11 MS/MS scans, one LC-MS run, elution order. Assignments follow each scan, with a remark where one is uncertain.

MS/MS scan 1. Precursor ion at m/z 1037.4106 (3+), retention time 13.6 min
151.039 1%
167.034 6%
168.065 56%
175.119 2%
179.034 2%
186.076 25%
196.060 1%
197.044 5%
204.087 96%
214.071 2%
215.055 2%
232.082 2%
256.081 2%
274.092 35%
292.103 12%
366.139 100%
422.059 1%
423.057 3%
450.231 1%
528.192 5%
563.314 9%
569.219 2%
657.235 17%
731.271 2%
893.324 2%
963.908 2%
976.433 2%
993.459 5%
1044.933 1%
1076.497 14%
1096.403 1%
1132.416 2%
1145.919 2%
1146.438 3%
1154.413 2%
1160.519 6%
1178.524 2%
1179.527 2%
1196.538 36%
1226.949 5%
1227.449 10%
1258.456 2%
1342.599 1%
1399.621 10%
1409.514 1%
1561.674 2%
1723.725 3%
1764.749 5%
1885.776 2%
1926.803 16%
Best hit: NNSDISSTR plus an N-glycan near 2117 Da; its composition is open (fairly high)
Fragment matches: 168.065 ox HexNAc-2H2O, 175.119 y1, 186.076 ox HexNAc-H2O, 204.087 ox HexNAc, 274.092 ox NeuAc-H2O, 292.103 ox NeuAc, 366.139 ox HexHexNAc, 450.231 y4, 528.192 ox Hex2HexNAc, 563.314 y5, 657.235 ox HexHexNAcNeuAc, 993.459 Y0, 1196.538 Y1, 1399.621 Y2, 1561.674 Y3, 1723.725 Y4, 1885.776 Y5

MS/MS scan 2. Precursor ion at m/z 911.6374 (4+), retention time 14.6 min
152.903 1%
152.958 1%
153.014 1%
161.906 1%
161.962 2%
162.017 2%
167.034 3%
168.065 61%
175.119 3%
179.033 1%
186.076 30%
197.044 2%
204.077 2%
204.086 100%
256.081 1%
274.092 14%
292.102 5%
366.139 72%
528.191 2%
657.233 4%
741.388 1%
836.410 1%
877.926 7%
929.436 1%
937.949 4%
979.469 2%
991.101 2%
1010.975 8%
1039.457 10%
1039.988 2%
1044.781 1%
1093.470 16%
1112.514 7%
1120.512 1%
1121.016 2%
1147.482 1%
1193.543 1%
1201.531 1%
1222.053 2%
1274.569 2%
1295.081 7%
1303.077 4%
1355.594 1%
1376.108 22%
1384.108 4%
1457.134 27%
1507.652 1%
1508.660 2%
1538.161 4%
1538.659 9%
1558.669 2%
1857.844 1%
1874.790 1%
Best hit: none found

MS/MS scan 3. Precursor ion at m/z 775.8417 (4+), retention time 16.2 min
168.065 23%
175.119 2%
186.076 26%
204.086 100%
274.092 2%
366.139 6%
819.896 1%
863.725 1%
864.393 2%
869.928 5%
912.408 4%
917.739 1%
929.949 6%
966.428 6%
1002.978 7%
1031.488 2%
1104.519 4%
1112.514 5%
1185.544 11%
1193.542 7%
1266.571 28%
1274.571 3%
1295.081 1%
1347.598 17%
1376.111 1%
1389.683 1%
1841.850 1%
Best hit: not identified

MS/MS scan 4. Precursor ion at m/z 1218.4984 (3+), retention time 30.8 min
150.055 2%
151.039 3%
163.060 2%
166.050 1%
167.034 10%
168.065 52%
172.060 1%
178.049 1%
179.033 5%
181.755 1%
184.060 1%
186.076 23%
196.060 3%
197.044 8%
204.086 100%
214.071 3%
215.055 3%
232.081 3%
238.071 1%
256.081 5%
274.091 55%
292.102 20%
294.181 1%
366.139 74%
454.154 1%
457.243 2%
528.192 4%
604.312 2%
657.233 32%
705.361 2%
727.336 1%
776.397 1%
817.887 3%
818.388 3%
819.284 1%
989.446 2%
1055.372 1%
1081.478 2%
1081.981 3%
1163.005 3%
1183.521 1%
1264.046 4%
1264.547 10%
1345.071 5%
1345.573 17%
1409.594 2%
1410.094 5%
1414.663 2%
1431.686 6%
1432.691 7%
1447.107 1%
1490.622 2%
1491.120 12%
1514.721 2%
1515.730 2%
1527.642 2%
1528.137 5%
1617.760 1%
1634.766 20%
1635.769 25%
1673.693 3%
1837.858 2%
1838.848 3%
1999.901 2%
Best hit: LNAENNATFYFK with an N-glycan of about 2222 Da, composition not settled (fairly high)
Fragment matches: 168.065 ox HexNAc-2H2O, 186.076 ox HexNAc-H2O, 204.086 ox HexNAc, 274.091 ox NeuAc-H2O, 292.102 ox NeuAc, 294.181 y2, 366.139 ox HexHexNAc, 457.243 y3, 528.192 ox Hex2HexNAc, 604.312 y4, 657.233 ox HexHexNAcNeuAc, 705.361 y5, 727.336 b7, 776.397 y6, 817.887 Y1(2+), 818.388 Y1(2+) 13C, 1081.478 Y4(2+), 1081.981 Y4(2+) 13C, 1431.686 Y0, 1432.691 Y0 13C, 1634.766 Y1, 1635.769 Y1 13C, 1837.858 Y2, 1838.848 Y2 13C, 1999.901 Y3

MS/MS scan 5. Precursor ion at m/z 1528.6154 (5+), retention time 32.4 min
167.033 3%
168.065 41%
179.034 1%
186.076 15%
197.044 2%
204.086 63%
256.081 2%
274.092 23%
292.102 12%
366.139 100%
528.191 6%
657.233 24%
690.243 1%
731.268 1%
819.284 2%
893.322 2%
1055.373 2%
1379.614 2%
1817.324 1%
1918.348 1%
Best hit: unassigned

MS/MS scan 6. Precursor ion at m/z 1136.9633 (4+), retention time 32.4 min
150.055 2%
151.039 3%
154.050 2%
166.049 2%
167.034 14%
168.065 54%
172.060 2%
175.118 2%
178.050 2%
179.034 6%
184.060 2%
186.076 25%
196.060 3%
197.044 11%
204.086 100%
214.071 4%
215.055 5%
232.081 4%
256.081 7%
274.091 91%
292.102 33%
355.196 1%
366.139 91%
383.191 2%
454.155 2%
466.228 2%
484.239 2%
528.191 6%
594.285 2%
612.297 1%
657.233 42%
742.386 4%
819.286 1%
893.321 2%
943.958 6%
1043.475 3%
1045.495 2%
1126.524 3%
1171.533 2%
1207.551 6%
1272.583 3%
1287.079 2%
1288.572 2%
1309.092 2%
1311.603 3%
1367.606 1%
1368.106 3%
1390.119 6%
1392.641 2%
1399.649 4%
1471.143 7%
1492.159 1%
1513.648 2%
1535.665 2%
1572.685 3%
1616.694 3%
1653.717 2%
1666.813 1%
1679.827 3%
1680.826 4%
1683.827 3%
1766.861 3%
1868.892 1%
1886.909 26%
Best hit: LAN[+2861.0001]LTQGEDQYYLR (fairly high)
Modifications: an N-glycan of composition HexNAc5Hex6NeuAc3 on N3 | Bonds covered: 5 of 13
Fragment matches: 168.065 ox HexNAc-2H2O, 175.118 y1, 186.076 ox HexNAc-H2O, 204.086 ox HexNAc, 274.091 ox NeuAc-H2O, 292.102 ox NeuAc, 366.139 ox HexHexNAc, 528.191 ox Hex2HexNAc, 657.233 ox HexHexNAcNeuAc, 742.386 y5, 943.958 Y1(2+), 1043.475 y8, 1045.495 Y2(2+), 1126.524 Y3(2+), 1171.533 y9, 1207.551 Y4(2+), 1272.583 y10, 1288.572 Y5(2+), 1683.827 Y0, 1886.909 Y1

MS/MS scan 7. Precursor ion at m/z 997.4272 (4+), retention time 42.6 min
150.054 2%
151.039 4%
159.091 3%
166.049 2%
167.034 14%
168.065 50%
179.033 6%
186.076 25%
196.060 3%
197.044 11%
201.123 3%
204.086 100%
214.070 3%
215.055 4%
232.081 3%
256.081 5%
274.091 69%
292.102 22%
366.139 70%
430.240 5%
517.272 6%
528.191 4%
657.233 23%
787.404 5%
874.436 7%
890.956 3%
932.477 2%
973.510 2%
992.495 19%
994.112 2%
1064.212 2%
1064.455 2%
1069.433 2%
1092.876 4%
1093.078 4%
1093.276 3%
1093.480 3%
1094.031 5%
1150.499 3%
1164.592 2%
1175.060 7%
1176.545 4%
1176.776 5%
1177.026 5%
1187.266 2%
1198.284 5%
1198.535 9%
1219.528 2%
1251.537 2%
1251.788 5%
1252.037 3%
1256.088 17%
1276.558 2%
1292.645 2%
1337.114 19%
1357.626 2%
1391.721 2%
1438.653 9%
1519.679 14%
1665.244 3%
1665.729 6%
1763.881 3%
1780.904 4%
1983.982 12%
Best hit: DLQSLEDILHQVEN[+2204.7724]K as its M+1 isotope (fairly high)
Modifications: an N-glycan of composition HexNAc4Hex5NeuAc2 on N14 | Bonds covered: 3 of 14
Fragment matches: 168.065 ox HexNAc-2H2O, 186.076 ox HexNAc-H2O, 201.123 a2, 204.086 ox HexNAc, 274.091 ox NeuAc-H2O, 292.102 ox NeuAc, 366.139 ox HexHexNAc, 528.191 ox Hex2HexNAc, 657.233 ox HexHexNAcNeuAc, 890.956 Y0(2+), 992.495 Y1(2+), 1094.031 Y2(2+), 1164.592 b10, 1175.060 Y3(2+), 1256.088 Y4(2+), 1292.645 b11, 1337.114 Y5(2+), 1391.721 b12, 1780.904 Y0, 1983.982 Y1

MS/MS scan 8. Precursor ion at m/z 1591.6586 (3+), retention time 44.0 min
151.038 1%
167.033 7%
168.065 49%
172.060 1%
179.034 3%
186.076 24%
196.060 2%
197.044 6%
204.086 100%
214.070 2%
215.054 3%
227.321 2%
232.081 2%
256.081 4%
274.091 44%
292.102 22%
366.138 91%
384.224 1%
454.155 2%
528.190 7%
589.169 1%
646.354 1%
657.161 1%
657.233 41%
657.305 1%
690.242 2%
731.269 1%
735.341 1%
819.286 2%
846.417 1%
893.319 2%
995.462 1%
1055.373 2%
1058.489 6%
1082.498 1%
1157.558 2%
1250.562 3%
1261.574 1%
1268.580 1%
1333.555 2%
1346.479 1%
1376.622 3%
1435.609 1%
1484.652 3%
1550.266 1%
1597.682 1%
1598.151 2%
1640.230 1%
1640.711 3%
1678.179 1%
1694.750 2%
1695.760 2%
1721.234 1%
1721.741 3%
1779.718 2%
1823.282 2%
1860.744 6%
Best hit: ALQAVYSMMSWPDDVPPEGWNR carrying about 2223 Da of N-glycan of unsettled composition, taking the precursor as the M+1 isotope peak (fairly high)
Fragment matches: 168.065 ox HexNAc-2H2O, 186.076 ox HexNAc-H2O, 204.086 ox HexNAc, 366.138 ox HexHexNAc, 384.224 b4, 528.190 ox Hex2HexNAc, 646.354 b6, 846.417 b8-18, 995.462 b9, 1082.498 b10, 1250.562 b11-18, 1268.580 b11, 1376.622 Y1(2+), 1694.750 b15, 1695.760 b15 13C, 1721.234 Y5(2+), 1721.741 Y5(2+) 13C

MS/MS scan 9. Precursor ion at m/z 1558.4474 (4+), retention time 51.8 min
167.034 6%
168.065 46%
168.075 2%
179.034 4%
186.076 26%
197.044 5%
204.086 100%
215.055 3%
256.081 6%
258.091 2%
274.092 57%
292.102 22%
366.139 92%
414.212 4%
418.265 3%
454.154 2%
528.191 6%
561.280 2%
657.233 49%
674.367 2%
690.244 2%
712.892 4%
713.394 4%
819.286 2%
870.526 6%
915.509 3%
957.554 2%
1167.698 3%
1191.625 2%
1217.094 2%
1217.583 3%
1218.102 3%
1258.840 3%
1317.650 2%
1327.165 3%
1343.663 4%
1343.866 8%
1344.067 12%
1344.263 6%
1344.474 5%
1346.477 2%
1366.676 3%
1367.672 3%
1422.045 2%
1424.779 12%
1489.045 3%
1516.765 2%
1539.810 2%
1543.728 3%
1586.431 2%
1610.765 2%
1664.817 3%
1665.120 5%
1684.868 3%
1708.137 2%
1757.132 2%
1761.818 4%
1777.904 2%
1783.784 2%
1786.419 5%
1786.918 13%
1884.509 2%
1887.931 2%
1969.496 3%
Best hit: LYHFLLGAWSLN[+2861.0001]ATELDPC[+57.0215]PLSPELLGLTK as its M+1 isotope (fairly high)
Modifications: an N-glycan of composition HexNAc5Hex6NeuAc3 on N12 and carbamidomethylation on C19 | Bonds covered: 10 of 29
Fragment matches: 168.065 ox HexNAc-2H2O, 186.076 ox HexNAc-H2O, 204.086 ox HexNAc, 258.091 PC[+57.0215] internal, 274.092 ox NeuAc-H2O, 292.102 ox NeuAc, 366.139 ox HexHexNAc, 414.212 b3, 418.265 y4, 528.191 ox Hex2HexNAc, 561.280 b4, 657.233 ox HexHexNAcNeuAc, 674.367 b5, 712.892 y13(2+), 713.394 y13(2+) 13C, 870.526 y8, 915.509 b8, 957.554 y9, 1167.698 y11, 1424.779 y13, 1539.810 y14, 1684.868 Y0(2+), 1786.419 Y1(2+), 1786.918 Y1(2+) 13C

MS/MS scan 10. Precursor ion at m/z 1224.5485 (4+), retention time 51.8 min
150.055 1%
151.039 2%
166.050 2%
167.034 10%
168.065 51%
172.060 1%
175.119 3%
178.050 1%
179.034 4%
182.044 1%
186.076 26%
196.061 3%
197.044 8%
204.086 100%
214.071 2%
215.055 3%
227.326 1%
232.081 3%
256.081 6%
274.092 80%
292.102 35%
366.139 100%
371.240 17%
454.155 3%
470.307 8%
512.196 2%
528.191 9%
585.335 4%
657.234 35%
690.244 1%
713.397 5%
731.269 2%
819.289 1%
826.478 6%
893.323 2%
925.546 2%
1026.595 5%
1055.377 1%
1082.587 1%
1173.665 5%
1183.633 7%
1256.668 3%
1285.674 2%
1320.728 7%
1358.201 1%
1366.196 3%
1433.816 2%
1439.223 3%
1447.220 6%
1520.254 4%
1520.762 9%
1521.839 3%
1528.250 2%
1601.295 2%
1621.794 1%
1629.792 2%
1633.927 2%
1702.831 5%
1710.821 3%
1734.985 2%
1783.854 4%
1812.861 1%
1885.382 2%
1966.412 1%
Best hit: VSNQTLSLFFTVLQDVPVR carrying about 2732 Da of N-glycan of unsettled composition (fairly high)
Fragment matches: 168.065 ox HexNAc-2H2O, 175.119 y1, 186.076 ox HexNAc-H2O, 204.086 ox HexNAc, 274.092 ox NeuAc-H2O, 292.102 ox NeuAc, 366.139 ox HexHexNAc, 371.240 y3, 470.307 y4, 528.191 ox Hex2HexNAc, 585.335 y5, 657.234 ox HexHexNAcNeuAc, 713.397 y6, 826.478 y7, 925.546 y8, 1026.595 y9, 1173.665 y10, 1183.633 Y1(2+), 1320.728 y11, 1366.196 Y3(2+), 1433.816 y12, 1447.220 Y4(2+), 1528.250 Y5(2+), 1633.927 y14, 1734.985 y15

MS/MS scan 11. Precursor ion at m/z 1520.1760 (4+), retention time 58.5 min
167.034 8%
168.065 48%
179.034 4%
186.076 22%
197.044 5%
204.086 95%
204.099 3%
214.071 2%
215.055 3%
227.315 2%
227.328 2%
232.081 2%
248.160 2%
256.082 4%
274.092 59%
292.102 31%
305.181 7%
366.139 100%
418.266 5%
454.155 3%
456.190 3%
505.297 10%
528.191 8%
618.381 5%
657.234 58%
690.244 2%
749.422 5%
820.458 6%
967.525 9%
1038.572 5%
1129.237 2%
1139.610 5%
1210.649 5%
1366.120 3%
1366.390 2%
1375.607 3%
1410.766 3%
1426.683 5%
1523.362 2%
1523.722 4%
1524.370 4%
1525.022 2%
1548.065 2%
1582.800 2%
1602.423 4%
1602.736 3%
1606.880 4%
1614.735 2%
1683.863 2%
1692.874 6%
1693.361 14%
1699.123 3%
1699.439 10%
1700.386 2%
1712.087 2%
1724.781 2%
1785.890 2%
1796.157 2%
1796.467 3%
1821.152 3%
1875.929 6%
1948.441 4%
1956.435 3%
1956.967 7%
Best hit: not identified

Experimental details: Proteins were digested with trypsin. Fragmentation was done with HCD.